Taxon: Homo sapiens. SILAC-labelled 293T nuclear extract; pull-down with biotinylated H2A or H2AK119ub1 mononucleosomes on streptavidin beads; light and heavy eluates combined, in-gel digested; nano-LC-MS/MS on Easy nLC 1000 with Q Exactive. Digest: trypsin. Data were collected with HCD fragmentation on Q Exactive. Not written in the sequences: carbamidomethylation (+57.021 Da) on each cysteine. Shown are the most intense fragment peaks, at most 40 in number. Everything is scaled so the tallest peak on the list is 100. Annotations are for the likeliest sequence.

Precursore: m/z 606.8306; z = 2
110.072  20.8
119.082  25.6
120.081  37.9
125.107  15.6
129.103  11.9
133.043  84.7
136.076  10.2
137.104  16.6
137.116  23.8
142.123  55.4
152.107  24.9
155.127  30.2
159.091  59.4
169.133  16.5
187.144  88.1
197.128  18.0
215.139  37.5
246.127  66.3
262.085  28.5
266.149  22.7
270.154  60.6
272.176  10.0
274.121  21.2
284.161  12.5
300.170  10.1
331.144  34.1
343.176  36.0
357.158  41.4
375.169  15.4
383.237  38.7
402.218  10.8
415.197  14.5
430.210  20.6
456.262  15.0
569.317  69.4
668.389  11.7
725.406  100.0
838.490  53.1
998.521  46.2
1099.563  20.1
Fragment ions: Imm-C(cam) (133.043), y1-18 (137.116), y1 (155.127), Imm-W (159.091), a2 (187.144), b2-18 (197.128), b2 (215.139), internal CL-28 (246.127), internal TC (262.085), y2 (270.154), internal WL-28 (272.176), internal CL (274.121), internal WL (300.170), internal CLG (331.144), internal GVW (343.176), b3-18 (357.158), b3 (375.169), y3 (383.237), internal WLD (415.197), internal CLGV (430.210), internal LGVW (456.262), y4 (569.317), y5 (668.389), y6 (725.406), y7 (838.490), y8 (998.521), y9 (1099.563)
Potential peptides:
* LTCLGVWLDK[Label:13C(6)15N(2)] - 99%
Modifications: a heavy SILAC label on K10; Chemical formula: C49[13C]6H89N11[15N]2O15S; Precursor mass error: +0.2 ppm; Bonds covered: 9 of 9; Source protein: p21-activated protein kinase-interacting protein 1 (PAK1IP1, Q9NWT1); Residues: 296-305; Taxon: Homo sapiens; Precursor neutral mass: 1211.647 Da; Residues the ladder does not order: none